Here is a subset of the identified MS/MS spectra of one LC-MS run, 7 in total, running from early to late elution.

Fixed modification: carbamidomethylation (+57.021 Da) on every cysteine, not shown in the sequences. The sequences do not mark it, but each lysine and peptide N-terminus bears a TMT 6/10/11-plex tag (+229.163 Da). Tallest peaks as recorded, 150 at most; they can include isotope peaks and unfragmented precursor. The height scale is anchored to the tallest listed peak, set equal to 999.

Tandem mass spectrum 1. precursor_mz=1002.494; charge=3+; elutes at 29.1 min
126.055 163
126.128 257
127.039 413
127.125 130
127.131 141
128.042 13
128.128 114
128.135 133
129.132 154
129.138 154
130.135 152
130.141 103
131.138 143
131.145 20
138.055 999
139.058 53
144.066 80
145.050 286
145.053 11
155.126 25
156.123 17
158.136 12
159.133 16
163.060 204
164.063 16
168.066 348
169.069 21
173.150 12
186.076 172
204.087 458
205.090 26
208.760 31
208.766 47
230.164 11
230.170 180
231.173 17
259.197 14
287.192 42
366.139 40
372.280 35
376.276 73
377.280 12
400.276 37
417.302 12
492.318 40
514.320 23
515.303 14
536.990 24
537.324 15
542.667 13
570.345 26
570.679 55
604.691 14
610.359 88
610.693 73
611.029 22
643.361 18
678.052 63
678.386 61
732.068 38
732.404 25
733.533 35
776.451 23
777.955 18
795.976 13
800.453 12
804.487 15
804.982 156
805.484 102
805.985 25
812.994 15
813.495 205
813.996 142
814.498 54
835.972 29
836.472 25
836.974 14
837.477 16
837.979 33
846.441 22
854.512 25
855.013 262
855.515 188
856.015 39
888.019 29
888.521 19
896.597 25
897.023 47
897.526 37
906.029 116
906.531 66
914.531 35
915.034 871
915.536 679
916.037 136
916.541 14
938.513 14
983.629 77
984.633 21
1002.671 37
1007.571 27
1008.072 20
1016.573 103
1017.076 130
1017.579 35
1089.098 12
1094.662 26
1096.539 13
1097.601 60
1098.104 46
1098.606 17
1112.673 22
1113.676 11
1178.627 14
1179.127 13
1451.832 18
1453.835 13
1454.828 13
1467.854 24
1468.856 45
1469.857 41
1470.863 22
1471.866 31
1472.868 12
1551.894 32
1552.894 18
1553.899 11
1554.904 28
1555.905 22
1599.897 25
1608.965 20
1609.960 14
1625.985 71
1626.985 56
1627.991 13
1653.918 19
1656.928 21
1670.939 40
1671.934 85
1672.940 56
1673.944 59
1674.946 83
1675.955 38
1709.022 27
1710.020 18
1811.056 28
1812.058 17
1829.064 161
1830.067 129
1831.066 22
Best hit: GIN[+1378.4757]ESYKK picked at isotope +1 (confidence 90%)
Molecular formula: C117[13C]12H213N16[15N]3O60
Calculated monoisotopic mass: 3003.4514 Da
Protein: Palmitoyl-protein thioesterase 1 (PPT1, P50897)
Labelled peaks:
ion	m/z
reporter	126.128
reporter	127.125
reporter	127.131
reporter	128.128
reporter	128.135
reporter	129.132
reporter	129.138
reporter	130.135
reporter	130.141
reporter	131.138
reporter	131.145
HexNAc fragment oxonium	138.055
HexNAc fragment oxonium 13C	139.058
HexNAc fragment oxonium	144.066
HexNAc-2H2O oxonium	168.066
HexNAc-2H2O oxonium 13C	169.069
HexNAc-H2O oxonium	186.076
HexNAc oxonium	204.087
HexNAc oxonium 13C	205.090
cleaved tag	230.170
cleaved tag 13C	231.173
a1	259.197
b1	287.192
HexHexNAc oxonium	366.139
a2	372.280
y1	376.276
y1 13C	377.280
b2	400.276
y4(2+)	492.318
b3	514.320
Y0(3+)	542.667
Y1(3+)	610.359
Y1(3+) 13C	610.693
Y1(3+) 13C2	611.029
b4	643.361
Y2(3+)	678.052
Y2(3+) 13C	678.386
Y3(3+)	732.068
Y3(3+) 13C	732.404
y2	733.533
Y0(2+)	813.495
Y0(2+) 13C	813.996
Y0(2+) 13C2	814.498
y3	896.597
Y1(2+)	915.034
Y1(2+) 13C	915.536
Y1(2+) 13C2	916.037
Y1(2+) 13C3	916.541
y4	983.629
y4 13C	984.633
Y2(2+)	1016.573
Y2(2+) 13C	1017.076
Y2(2+) 13C2	1017.579
y5-18	1094.662
Y3(2+)	1097.601
Y3(2+) 13C	1098.104
Y3(2+) 13C2	1098.606
y5	1112.673
y5 13C	1113.676
Y4(2+)	1178.627
Y4(2+) 13C	1179.127
Y0	1625.985
Y0 13C	1626.985
Y0 13C2	1627.991
Y1	1829.064
Y1 13C	1830.067
Y1 13C2	1831.066

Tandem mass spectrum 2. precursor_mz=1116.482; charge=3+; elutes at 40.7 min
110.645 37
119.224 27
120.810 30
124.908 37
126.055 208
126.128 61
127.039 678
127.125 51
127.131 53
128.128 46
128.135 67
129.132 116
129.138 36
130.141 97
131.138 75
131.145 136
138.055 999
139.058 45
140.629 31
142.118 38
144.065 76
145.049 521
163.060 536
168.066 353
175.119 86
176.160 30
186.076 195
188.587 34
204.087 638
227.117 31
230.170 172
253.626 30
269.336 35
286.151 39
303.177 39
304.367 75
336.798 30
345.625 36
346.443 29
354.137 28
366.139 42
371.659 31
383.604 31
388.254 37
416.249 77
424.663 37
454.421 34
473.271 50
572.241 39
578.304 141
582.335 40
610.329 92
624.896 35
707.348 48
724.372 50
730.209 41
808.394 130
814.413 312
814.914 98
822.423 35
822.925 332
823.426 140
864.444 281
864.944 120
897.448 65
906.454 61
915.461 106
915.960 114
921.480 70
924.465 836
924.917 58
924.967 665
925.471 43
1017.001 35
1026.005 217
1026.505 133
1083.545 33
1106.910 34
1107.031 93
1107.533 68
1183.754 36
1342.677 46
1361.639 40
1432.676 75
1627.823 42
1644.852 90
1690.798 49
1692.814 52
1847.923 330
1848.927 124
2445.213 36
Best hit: WGHN[+1702.5813]ITEFQQR (confidence 90%)
Molecular formula: C135[13C]4H216N23[15N]O70
Calculated monoisotopic mass: 3346.4185 Da
Protein: ERO1-like protein alpha (ERO1A, Q96HE7)
Labelled peaks:
ion	m/z
reporter	126.128
reporter	127.125
reporter	127.131
reporter	128.128
reporter	128.135
reporter	129.132
reporter	129.138
reporter	130.141
reporter	131.138
reporter	131.145
HexNAc fragment oxonium	138.055
HexNAc fragment oxonium 13C	139.058
HexNAc fragment oxonium	144.065
HexNAc-2H2O oxonium	168.066
y1	175.119
HexNAc-H2O oxonium	186.076
HexNAc oxonium	204.087
cleaved tag	230.170
y2-17	286.151
y2	303.177
HexHexNAc oxonium	366.139
a1	388.254
b1	416.249
b2	473.271
y4	578.304
a3	582.335
b3	610.329
y5	707.348
b4	724.372
y6	808.394
Y0(2+)	822.925
Y0(2+) 13C	823.426
y7	921.480
Y1(2+)	924.465
Y1(2+) 13C	924.967
Y1(2+) 13C2	925.471
Y2(2+)	1026.005
Y2(2+) 13C	1026.505
Y3(2+)	1107.031
Y3(2+) 13C	1107.533
b9	1342.677
Y0	1644.852
Y1	1847.923
Y1 13C	1848.927

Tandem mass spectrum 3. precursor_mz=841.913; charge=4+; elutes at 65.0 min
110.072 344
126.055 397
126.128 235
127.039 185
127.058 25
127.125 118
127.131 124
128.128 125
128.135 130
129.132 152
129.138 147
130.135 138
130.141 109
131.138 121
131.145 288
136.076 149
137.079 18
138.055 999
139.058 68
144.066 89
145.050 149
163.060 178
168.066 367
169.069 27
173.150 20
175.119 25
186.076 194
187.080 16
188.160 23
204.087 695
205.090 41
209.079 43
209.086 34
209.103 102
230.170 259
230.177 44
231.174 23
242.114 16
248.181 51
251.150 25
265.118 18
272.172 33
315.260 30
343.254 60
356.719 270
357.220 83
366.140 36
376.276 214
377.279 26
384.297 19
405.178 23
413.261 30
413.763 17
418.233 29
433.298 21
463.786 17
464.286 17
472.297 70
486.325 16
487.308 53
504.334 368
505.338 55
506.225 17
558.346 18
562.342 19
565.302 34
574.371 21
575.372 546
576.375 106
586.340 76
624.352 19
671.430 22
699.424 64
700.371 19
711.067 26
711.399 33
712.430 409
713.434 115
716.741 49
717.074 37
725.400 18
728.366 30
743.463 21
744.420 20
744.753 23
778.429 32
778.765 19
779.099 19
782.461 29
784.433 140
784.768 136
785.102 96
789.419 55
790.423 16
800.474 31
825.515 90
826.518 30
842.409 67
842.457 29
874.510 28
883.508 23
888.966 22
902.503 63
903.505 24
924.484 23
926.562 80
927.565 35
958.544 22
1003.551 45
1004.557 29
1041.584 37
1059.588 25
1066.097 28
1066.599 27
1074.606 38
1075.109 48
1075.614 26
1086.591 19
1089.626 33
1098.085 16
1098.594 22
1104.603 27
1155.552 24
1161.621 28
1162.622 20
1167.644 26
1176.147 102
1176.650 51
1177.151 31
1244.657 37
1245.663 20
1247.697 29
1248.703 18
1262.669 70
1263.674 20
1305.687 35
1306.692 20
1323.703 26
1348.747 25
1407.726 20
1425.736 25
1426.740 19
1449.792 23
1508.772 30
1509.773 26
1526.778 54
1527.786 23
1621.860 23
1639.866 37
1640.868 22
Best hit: LEN[+1216.4229]ITTGTYTIHAQK (confidence 90%)
Molecular formula: C136[13C]8H236N24[15N]2O64
Calculated monoisotopic mass: 3363.6221 Da
Labelled peaks:
ion	m/z
immonium H	110.072
reporter	126.128
reporter	127.125
reporter	127.131
reporter	128.128
reporter	128.135
reporter	129.132
reporter	129.138
reporter	130.135
reporter	130.141
reporter	131.138
reporter	131.145
immonium Y	136.076
immonium Y 13C	137.079
HexNAc fragment oxonium	138.055
HexNAc fragment oxonium 13C	139.058
HexNAc fragment oxonium	144.066
HexNAc-2H2O oxonium	168.066
HexNAc-2H2O oxonium 13C	169.069
HexNAc-H2O oxonium	186.076
HexNAc-H2O oxonium 13C	187.080
HexNAc oxonium	204.087
HexNAc oxonium 13C	205.090
int(HA)	209.103
cleaved tag	230.170
cleaved tag 13C	231.174
int(IH)	251.150
int(TY)	265.118
a1	315.260
b1	343.254
y4(2+)	356.719
y4(2+) 13C	357.220
HexHexNAc oxonium	366.140
y1	376.276
y1 13C	377.279
y5(2+)	413.261
y5(2+) 13C	413.763
y6(2+)	463.786
y6(2+) 13C	464.286
b2	472.297
y2-18	486.325
y2-17	487.308
y2	504.334
y2 13C	505.338
a3	558.346
y3	575.372
y3 13C	576.375
b3	586.340
y9(2+)	624.352
a4	671.430
b4	699.424
y4	712.430
y4 13C	713.434
Y0(3+)	716.741
Y0(3+) 13C	717.074
y11(2+)	725.400
b5-18	782.461
Y1(3+)	784.433
Y1(3+) 13C	784.768
Y1(3+) 13C2	785.102
b5	800.474
y5	825.515
y5 13C	826.518
b6-18	883.508
y6	926.562
y6 13C	927.565
b7	958.544
b8-18	1041.584
b8	1059.588
Y0(2+)	1074.606
Y0(2+) 13C	1075.109
Y0(2+) 13C2	1075.614
y7	1089.626
Y1(2+)	1176.147
Y1(2+) 13C	1176.650
Y1(2+) 13C2	1177.151
y9	1247.697
y9 13C	1248.703
b10-18	1305.687
b10-18 13C	1306.692
b10	1323.703
y10	1348.747
y11	1449.792

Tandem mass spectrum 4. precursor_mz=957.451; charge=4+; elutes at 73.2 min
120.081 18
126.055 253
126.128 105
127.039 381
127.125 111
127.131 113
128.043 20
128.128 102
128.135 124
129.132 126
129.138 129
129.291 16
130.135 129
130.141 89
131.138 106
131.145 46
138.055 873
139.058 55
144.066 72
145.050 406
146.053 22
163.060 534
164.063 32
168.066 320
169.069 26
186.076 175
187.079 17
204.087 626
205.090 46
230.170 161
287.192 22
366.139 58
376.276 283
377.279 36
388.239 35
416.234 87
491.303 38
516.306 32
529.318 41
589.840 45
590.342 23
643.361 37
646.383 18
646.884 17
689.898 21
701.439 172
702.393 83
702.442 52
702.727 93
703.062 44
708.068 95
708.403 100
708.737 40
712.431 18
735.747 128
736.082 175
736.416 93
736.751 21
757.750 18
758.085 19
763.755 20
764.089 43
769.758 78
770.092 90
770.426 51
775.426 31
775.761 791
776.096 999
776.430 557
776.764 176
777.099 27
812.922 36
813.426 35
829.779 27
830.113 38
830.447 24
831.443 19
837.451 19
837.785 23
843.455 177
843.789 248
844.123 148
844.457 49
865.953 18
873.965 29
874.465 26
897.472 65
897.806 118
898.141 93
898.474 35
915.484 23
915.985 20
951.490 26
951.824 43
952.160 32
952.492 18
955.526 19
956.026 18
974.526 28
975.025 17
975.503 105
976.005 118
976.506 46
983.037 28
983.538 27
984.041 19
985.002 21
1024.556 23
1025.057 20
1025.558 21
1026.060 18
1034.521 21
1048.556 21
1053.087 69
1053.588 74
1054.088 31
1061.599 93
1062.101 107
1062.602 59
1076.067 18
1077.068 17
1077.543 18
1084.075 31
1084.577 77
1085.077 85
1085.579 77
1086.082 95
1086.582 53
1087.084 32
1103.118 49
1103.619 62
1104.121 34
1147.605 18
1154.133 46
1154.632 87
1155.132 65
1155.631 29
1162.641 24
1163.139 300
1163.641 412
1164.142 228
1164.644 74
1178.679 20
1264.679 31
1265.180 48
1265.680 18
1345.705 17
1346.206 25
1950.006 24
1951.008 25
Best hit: GELN[+1702.5813]TSIFSSRPIDK picked at isotope +2 (confidence 90%)
Molecular formula: C152[13C]8H264N24[15N]2O79
Calculated monoisotopic mass: 3823.7649 Da
Protein: Prenylcysteine oxidase 1 (PCYOX1, Q9UHG3)
Labelled peaks:
ion	m/z
immonium F	120.081
reporter	126.128
reporter	127.125
reporter	127.131
reporter	128.128
reporter	128.135
reporter	129.132
reporter	129.138
reporter	130.135
reporter	130.141
reporter	131.138
reporter	131.145
HexNAc fragment oxonium	138.055
HexNAc fragment oxonium 13C	139.058
HexNAc fragment oxonium	144.066
HexNAc-2H2O oxonium	168.066
HexNAc-2H2O oxonium 13C	169.069
HexNAc-H2O oxonium	186.076
HexNAc-H2O oxonium 13C	187.079
HexNAc oxonium	204.087
HexNAc oxonium 13C	205.090
cleaved tag	230.170
b1	287.192
HexHexNAc oxonium	366.139
y1	376.276
y1 13C	377.279
a2	388.239
b2	416.234
y2	491.303
y7(2+)	516.306
b3	529.318
y8(2+)	589.840
y8(2+) 13C	590.342
b4	643.361
y9(2+)	646.383
y9(2+) 13C	646.884
y10(2+)	689.898
y4	701.439
y4 13C	702.442
Y0(3+)	708.068
Y0(3+) 13C	708.403
Y0(3+) 13C2	708.737
Y1(3+)	775.761
Y1(3+) 13C	776.096
Y1(3+) 13C2	776.430
Y1(3+) 13C3	776.764
Y2(3+)	843.455
Y2(3+) 13C	843.789
Y2(3+) 13C2	844.123
Y2(3+) 13C3	844.457
b14(2+)	873.965
b14(2+) 13C	874.465
Y3(3+)	897.472
Y3(3+) 13C	897.806
Y3(3+) 13C2	898.141
Y3(3+) 13C3	898.474
Y4(3+)	951.490
Y4(3+) 13C	951.824
Y4(3+) 13C2	952.160
Y4(3+) 13C3	952.492
Y0(2+)	1061.599
Y0(2+) 13C	1062.101
Y0(2+) 13C2	1062.602
Y1(2+)	1163.139
Y1(2+) 13C	1163.641
Y1(2+) 13C2	1164.142
Y1(2+) 13C3	1164.644
y8	1178.679
Y2(2+)	1264.679
Y2(2+) 13C	1265.180
Y2(2+) 13C2	1265.680
Y3(2+)	1345.705
Y3(2+) 13C	1346.206

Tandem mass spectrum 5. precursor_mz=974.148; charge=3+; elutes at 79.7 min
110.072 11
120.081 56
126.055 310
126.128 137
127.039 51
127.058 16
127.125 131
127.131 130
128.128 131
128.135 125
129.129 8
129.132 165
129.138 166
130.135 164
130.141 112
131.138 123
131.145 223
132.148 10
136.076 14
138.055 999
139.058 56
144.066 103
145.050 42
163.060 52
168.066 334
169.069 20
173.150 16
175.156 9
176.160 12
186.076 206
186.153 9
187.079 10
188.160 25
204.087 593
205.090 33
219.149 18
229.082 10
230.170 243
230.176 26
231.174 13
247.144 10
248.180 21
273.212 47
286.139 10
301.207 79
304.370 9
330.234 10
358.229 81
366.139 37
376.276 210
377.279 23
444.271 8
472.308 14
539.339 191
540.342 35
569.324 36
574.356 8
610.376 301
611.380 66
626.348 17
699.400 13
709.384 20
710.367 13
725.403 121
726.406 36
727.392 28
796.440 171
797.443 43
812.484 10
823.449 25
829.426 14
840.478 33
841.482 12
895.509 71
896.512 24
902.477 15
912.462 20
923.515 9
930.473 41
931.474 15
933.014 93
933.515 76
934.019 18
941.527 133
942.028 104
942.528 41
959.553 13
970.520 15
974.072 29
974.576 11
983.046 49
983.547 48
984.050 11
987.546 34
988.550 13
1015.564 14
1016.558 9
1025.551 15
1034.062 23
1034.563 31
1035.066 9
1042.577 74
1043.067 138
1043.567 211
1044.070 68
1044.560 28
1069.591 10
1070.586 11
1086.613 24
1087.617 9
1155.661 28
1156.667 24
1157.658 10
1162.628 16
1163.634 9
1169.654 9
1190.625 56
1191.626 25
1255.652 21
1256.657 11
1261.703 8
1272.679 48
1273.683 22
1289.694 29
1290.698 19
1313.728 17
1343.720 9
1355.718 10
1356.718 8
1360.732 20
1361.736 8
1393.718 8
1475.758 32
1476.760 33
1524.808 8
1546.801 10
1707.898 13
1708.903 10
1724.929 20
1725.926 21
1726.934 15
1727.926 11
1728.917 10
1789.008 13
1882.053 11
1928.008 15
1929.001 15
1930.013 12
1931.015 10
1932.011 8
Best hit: AGPNGTLFVADAYK with an N-glycan of about 1038 Da, composition not settled (confidence 90%)
Labelled peaks:
ion	m/z
immonium F	120.081
reporter	126.128
reporter	127.125
reporter	127.131
reporter	128.128
reporter	128.135
reporter	129.129
reporter	129.132
reporter	129.138
reporter	130.135
reporter	130.141
reporter	131.138
reporter	131.145
reporter 13C	132.148
immonium Y	136.076
HexNAc fragment oxonium	138.055
HexNAc fragment oxonium 13C	139.058
HexNAc fragment oxonium	144.066
HexNAc-2H2O oxonium	168.066
HexNAc-2H2O oxonium 13C	169.069
HexNAc-H2O oxonium	186.076
HexNAc-H2O oxonium 13C	187.079
HexNAc oxonium	204.087
HexNAc oxonium 13C	205.090
int(FV-28)	219.149
cleaved tag	230.170
cleaved tag 13C	231.174
int(FV)	247.144
a1	273.212
int(VAD)	286.139
b1	301.207
a2	330.234
b2	358.229
HexHexNAc oxonium	366.139
y1	376.276
y1 13C	377.279
y2	539.339
y2 13C	540.342
b4	569.324
y3	610.376
y3 13C	611.380
b5	626.348
a6	699.400
b6-18	709.384
b6-17	710.367
y4	725.403
y4 13C	726.406
b6	727.392
y5	796.440
y5 13C	797.443
a7	812.484
b7-17	823.449
b7	840.478
b7 13C	841.482
y6	895.509
y6 13C	896.512
Y0(2+)	941.527
Y0(2+) 13C	942.028
Y0(2+) 13C2	942.528
a8	959.553
b8-17	970.520
b8	987.546
b8 13C	988.550
y7-17	1025.551
y7	1042.577
Y1(2+)	1043.067
Y1(2+) 13C	1043.567
Y1(2+) 13C2	1044.070
b9-17	1069.591
b9-17 13C	1070.586
b9	1086.613
b9 13C	1087.617
y8	1155.661
y8 13C	1156.667
b11-17	1255.652
b11-17 13C	1256.657
b11	1272.679
b11 13C	1273.683
y10	1313.728
Y0	1882.053

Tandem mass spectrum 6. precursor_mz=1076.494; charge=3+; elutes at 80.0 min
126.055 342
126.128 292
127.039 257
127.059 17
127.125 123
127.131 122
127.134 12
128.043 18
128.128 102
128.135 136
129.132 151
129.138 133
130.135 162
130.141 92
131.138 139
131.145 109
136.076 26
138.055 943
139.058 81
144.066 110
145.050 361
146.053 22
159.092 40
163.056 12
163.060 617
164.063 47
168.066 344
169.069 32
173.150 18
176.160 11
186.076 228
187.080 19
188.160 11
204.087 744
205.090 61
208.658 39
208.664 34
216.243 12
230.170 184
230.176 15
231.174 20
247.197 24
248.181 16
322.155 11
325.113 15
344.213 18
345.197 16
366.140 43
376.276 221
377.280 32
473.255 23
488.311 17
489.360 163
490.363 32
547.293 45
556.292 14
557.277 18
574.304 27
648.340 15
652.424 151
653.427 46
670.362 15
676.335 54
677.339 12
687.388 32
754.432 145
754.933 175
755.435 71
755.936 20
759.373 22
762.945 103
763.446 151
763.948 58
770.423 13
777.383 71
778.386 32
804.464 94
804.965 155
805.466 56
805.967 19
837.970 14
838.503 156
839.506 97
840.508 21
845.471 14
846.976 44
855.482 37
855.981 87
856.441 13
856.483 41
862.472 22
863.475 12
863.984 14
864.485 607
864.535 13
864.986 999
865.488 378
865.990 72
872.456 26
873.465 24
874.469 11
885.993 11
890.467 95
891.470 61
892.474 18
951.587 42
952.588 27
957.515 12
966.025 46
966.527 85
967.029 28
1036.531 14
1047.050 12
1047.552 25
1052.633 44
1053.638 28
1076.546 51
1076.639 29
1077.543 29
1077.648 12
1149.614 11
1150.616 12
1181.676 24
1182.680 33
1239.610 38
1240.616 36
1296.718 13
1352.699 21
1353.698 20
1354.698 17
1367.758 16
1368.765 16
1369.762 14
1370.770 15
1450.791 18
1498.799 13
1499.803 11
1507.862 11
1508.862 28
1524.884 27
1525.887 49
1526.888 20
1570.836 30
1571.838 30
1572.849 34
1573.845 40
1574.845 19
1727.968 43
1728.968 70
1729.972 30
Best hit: N[+1702.5813]ETIWYLK (confidence 90%)
Molecular formula: C131[13C]8H221N15[15N]2O68
Calculated monoisotopic mass: 3226.4567 Da
Protein: V-type proton ATPase subunit e 1 (ATP6V0E1, O15342)
Labelled peaks:
ion	m/z
reporter	126.128
reporter	127.125
reporter	127.131
reporter	127.134
reporter	128.128
reporter	128.135
reporter	129.132
reporter	129.138
reporter	130.135
reporter	130.141
reporter	131.138
reporter	131.145
immonium Y	136.076
HexNAc fragment oxonium	138.055
HexNAc fragment oxonium 13C	139.058
HexNAc fragment oxonium	144.066
immonium W	159.092
HexNAc-2H2O oxonium	168.066
HexNAc-2H2O oxonium 13C	169.069
HexNAc-H2O oxonium	186.076
HexNAc-H2O oxonium 13C	187.080
HexNAc oxonium	204.087
HexNAc oxonium 13C	205.090
cleaved tag	230.170
cleaved tag 13C	231.174
b1	344.213
HexHexNAc oxonium	366.140
y1	376.276
y1 13C	377.280
b2	473.255
y2	489.360
y2 13C	490.363
b3-18	556.292
b3-17	557.277
b3	574.304
y3	652.424
y3 13C	653.427
b4-17	670.362
b4	687.388
Y0(2+)	762.945
Y0(2+) 13C	763.446
Y0(2+) 13C2	763.948
y4	838.503
y4 13C	839.506
y4 13C2	840.508
b5-17	856.441
Y1(2+)	864.485
Y1(2+) 13C	864.986
Y1(2+) 13C2	865.488
Y1(2+) 13C3	865.990
y5	951.587
y5 13C	952.588
Y2(2+)	966.025
Y2(2+) 13C	966.527
Y2(2+) 13C2	967.029
b6	1036.531
Y3(2+)	1047.050
Y3(2+) 13C	1047.552
y6	1052.633
y6 13C	1053.638
b7	1149.614
b7 13C	1150.616
y7	1181.676
y7 13C	1182.680
Y0	1524.884
Y0 13C	1525.887
Y0 13C2	1526.888
Y1	1727.968
Y1 13C	1728.968
Y1 13C2	1729.972

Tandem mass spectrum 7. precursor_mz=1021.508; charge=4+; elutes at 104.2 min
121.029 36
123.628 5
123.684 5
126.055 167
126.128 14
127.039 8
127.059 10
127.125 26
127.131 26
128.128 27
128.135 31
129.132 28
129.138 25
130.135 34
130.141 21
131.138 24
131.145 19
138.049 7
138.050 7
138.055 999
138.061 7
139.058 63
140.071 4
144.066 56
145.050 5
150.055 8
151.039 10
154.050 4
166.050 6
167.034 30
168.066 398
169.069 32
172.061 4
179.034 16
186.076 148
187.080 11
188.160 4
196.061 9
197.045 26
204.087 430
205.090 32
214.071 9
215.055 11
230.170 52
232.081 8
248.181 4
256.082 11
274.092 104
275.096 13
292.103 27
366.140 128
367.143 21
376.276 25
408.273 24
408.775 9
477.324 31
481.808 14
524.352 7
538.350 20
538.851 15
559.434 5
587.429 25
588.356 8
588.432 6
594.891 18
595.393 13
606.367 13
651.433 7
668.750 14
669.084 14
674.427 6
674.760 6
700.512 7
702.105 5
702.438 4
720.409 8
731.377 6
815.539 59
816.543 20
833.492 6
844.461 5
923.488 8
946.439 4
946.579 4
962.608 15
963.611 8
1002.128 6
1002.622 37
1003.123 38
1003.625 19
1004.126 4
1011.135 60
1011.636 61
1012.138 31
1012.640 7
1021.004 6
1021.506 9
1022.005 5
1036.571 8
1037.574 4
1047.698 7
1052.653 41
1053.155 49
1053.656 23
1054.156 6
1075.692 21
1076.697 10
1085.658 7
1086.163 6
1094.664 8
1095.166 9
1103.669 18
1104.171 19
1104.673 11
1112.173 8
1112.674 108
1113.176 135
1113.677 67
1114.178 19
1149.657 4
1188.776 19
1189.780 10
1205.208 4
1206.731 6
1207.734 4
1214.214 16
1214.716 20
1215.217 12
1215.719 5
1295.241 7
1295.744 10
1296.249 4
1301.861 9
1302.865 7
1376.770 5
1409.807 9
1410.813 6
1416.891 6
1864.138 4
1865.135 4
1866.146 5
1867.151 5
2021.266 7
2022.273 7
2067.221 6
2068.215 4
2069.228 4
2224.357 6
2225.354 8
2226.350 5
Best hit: KLDFIILNETK, glycosylated (about 2061 Da of glycan, composition uncertain), taking the precursor as the M+1 isotope peak (confidence 90%)
Labelled peaks:
ion	m/z
reporter	126.128
reporter	127.125
reporter	127.131
reporter	128.128
reporter	128.135
reporter	129.132
reporter	129.138
reporter	130.135
reporter	130.141
reporter	131.138
reporter	131.145
HexNAc fragment oxonium	138.055
HexNAc fragment oxonium 13C	139.058
HexNAc fragment oxonium	144.066
HexNAc-2H2O oxonium	168.066
HexNAc-2H2O oxonium 13C	169.069
HexNAc-H2O oxonium	186.076
HexNAc-H2O oxonium 13C	187.080
HexNAc oxonium	204.087
HexNAc oxonium 13C	205.090
cleaved tag	230.170
HexHexNAc oxonium	366.140
HexHexNAc oxonium 13C	367.143
y1	376.276
b3(2+)	408.273
b3(2+) 13C	408.775
y2	477.324
b4(2+)	481.808
b5(2+)	538.350
b5(2+) 13C	538.851
b1	587.429
y3-18	588.356
b1 13C	588.432
b6(2+)	594.891
b6(2+) 13C	595.393
y3	606.367
b3	815.539
b3 13C	816.543
b4	962.608
b4 13C	963.611
Y0(2+)	1011.135
Y0(2+) 13C	1011.636
Y0(2+) 13C2	1012.138
Y0(2+) 13C3	1012.640
a5	1047.698
b5	1075.692
b5 13C	1076.697
Y1(2+)	1112.674
Y1(2+) 13C	1113.176
Y1(2+) 13C2	1113.677
Y1(2+) 13C3	1114.178
b6	1188.776
b6 13C	1189.780
Y2(2+)	1214.214
Y2(2+) 13C	1214.716
Y2(2+) 13C2	1215.217
Y2(2+) 13C3	1215.719

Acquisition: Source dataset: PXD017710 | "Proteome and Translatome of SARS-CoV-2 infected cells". The analysed material came from Homo sapiens. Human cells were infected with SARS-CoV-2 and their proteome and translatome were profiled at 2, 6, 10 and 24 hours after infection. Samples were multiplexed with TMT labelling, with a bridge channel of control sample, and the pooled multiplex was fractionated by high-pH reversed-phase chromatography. Methanol/chloroform precipitation, urea lysis, LysC/trypsin digestion, C18 SepPak desalting, TMT labelling, pooling, high-pH reversed-phase fractionation (8 fractions); Q Exactive HF. The sample: run type: fraction series; material: cells; fraction: 5. Digestion of the proteins employed trypsin. Instrument: Q Exactive HF, HCD.